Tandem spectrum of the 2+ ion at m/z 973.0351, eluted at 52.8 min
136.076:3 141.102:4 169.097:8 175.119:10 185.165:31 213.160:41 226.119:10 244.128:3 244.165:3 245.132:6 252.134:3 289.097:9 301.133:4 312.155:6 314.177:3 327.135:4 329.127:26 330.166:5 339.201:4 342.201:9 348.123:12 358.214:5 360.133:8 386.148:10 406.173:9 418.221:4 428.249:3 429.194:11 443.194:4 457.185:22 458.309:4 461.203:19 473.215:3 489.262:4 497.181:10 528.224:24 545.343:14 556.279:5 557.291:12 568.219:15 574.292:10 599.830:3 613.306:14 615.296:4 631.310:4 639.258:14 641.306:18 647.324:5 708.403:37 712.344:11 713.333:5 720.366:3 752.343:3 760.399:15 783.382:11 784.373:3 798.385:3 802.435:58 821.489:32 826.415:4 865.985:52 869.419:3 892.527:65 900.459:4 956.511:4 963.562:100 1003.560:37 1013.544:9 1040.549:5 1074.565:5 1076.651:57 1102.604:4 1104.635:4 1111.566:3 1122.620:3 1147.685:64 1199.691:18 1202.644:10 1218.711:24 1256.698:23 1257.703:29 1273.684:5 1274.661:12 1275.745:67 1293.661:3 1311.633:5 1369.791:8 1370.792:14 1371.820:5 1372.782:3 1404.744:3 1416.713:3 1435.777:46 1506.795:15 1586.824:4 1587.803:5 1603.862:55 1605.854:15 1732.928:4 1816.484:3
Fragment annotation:
- y9, 963.562
- y13, 1275.745
- y8, 892.527
- y11, 1147.685
- y16++, 802.435
- y10, 1076.651
- y16, 1603.862
- y14, 1435.777
- b2, 213.160
- y6, 708.403
- y7, 821.489
- a2, 185.165
- int. PAC[Carbamidomethyl], 329.127
- int. PAC[Carbamidomethyl]GAA, 528.224
- y12, 1218.711
- int. PAC[Carbamidomethyl]GA, 457.185
- y5, 545.343
- int. PAC[Carbamidomethyl]G, 386.148
- y1, 175.119
- b3, 342.201
- int. AC[Carbamidomethyl]G, 289.097
- int. PA, 169.097
- int. AC[Carbamidomethyl]GA, 360.133
- int. PA-CO, 141.102
- y16-NH3, 1586.824
- y4, 458.309
- imm. Y, 136.076
- b9, 869.419
- b8, 798.385
Candidates, best first:
* LVEPAC[Carbamidomethyl]GAALAAIYSGLLR (very high)
Modified residues: carbamidomethylation on C6 | Formula: C87H145N23O25S | Intensity explained: 58% | Taxon: Homo sapiens | Neutral mass: 1944.056 Da | Order not shown by the fragments: L1-V2, P4-A5, G16-L18

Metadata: Organism: Homo sapiens. Sample conditions: run type: fraction series; strain: Hep3B; material: cells; health: hepatocellular carcinoma; method: Q Exactive, data-dependent LC-MS/MS; fraction: fraction 20. These are HCD spectra.